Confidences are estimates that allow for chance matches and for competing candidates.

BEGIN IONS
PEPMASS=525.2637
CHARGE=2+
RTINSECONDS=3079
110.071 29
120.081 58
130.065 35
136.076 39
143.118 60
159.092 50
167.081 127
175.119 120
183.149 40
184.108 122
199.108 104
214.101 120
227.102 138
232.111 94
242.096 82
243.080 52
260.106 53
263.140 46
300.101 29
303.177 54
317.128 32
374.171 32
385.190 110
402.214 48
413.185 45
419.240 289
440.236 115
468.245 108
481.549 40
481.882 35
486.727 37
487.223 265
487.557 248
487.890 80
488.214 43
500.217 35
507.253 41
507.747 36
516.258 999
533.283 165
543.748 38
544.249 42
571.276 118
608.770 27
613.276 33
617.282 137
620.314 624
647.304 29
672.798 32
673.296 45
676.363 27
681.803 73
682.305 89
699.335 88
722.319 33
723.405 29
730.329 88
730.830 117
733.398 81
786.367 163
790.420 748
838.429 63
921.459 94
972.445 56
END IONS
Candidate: QMGLSNPFR
ID confidence: very strong, 99%
Next best: nothing close
Source protein: Pleckstrin homology domain-containing family M member 1 (PLEKHM1, Q9Y4G2); Protein's organism: Homo sapiens; Observed mass: 1048.513 Da; Residues the ladder does not order: P7-F8
Peaks accounted for: 120.08 is immonium F; 175.12 is y1; 232.11 is a2; 242.10 is b2-H2O; 243.08 is b2-NH3; 260.11 is b2; 300.10 is b3-NH3; 317.13 is b3; 402.21 is y3-NH3; 413.19 is b4-NH3; 419.24 is y3; 500.22 is b5-NH3; 516.26 is parent-H2O++; 533.28 is y4; 613.28 is b6-H2O; 620.31 is y5; 733.40 is y6; 790.42 is y7; 921.46 is y8

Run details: Organism: Homo sapiens. Experimental condition: strain: U2OS; material: cells; genotype: overexpression of TMEM55B-GFP; extract: GFP immunoprecipitation, gel bands. The protein sample was treated with trypsin for digestion. Instrument used: Orbitrap Fusion Lumos. Fragmentation used: HCD.